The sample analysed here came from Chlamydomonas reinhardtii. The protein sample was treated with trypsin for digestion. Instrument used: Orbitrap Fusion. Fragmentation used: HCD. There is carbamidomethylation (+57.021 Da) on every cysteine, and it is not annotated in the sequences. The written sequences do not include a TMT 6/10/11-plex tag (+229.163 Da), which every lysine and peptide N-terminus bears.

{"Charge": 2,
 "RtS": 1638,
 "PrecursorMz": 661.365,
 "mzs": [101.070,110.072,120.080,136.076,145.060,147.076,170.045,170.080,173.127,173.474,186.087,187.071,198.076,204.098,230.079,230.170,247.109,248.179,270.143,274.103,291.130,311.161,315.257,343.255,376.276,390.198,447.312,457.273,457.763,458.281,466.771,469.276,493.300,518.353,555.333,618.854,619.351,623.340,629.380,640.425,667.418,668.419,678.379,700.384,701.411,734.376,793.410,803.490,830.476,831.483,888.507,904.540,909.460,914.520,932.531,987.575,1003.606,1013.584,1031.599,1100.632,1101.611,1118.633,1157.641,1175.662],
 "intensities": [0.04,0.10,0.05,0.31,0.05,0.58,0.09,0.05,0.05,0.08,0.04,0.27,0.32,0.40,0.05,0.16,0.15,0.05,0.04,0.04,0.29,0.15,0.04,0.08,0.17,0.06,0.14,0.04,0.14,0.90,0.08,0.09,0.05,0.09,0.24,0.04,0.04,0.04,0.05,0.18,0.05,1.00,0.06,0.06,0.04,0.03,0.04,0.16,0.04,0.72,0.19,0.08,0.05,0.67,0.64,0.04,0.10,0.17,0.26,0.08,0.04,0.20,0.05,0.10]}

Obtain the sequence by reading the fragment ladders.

Precursor: m/z 661.365; charge: 2+; neutral mass: 1320.715 Da.

y-ion ladder, read starting at the C-terminus, from H2O plus a proton (19.018):
y1 147.076: +128.058 = Q
y2 204.098: +57.022 = G
y3 291.130: +87.032 = S
y4 390.198: +99.068 = V
Remaining mass between the last y ion and MH+: 931.52 = a gap, not read here

Stepping through the b ions from the N-terminus, beginning from a proton (1.007):
b1 343.255: +342.248 = L/I with the terminal +229.16
b2 458.281: +115.026 = D
b3 555.333: +97.052 = P
b4 668.419: +113.086 = L/I
b5 831.483: +163.064 = Y
b6 932.531: +101.048 = T
b7 1031.599: +99.068 = V
b8 1118.633: +87.034 = S
b9 1175.662: +57.029 = G
From the end of the b ladder to the whole peptide (MH+, less water): 128.05 = Q

The match is LDPLYTVSGQ (calculated mass 1320.713 Da). The steps do not tell L from I, so the letters chosen there are not shown by the ladders.

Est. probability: 99%
Peak assignments:
668.419	b4+
458.281	b2+
831.483	b5+
914.520	b6-H2O+
932.531	b6+
147.076	y1+
204.098	y2+
136.076	Imm-Y
291.130	y3+
187.071	y2-NH3+
1031.599	b7+
555.333	b3+
1118.633	b8+
640.425	a4+
1013.584	b7-H2O+
803.490	a5+
230.170	tag ion
1175.662	b9+
1003.606	a7+
904.540	a6+
343.255	b1+
390.198	y4+
1157.641	b9-H2O+
145.060	int. SG
101.070	Imm-Q
274.103	y3-NH3+
186.087	y2-H2O+
315.257	a1+